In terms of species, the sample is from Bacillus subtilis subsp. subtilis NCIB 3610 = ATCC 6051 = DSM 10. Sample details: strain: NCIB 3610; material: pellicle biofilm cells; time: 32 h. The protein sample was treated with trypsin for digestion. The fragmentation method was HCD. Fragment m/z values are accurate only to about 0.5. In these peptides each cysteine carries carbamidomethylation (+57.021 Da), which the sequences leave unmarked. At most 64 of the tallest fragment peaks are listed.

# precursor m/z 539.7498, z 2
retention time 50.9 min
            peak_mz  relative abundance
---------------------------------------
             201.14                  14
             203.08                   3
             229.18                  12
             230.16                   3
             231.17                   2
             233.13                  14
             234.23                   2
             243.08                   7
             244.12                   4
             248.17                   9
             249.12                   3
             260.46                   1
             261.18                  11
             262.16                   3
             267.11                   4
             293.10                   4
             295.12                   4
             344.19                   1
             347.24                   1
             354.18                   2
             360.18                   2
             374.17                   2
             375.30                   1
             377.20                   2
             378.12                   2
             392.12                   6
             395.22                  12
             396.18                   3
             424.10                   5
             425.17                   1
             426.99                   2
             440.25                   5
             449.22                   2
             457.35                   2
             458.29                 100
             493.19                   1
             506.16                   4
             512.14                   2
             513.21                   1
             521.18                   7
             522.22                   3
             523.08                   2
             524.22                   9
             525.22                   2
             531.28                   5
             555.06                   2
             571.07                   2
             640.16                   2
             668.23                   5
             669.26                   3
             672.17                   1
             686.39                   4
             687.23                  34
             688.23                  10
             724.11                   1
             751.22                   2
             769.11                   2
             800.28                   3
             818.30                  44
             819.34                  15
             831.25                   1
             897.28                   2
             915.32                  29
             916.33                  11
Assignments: 233.13 is a2 | 243.08 is b2-H2O | 248.17 is y2 | 261.18 is b2 | 374.17 is b3-H2O | 392.12 is b3 | 395.22 is y3 | 396.18 is y3 isotope | 458.29 is y7++ | 506.16 is y4-H2O | 524.22 is y4 | 525.22 is y4 isotope | 687.23 is y5 | 688.23 is y5 isotope | 800.28 is y6-H2O | 818.30 is y6 | 819.34 is y6 isotope | 831.25 is b6 | 915.32 is y7 | 916.33 is y7 isotope
Top hit: YPMYEFTK
Probability correct: 99%
Mods: none
Monoisotopic mass: 1077.4841 Da
Precursor error: +0.9 ppm
Matched intensity: 71%
Cleavages seen: 6 of 7
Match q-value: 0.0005
Precursor neutral mass: 1077.485 Da
Order not shown by the fragments: T7-K8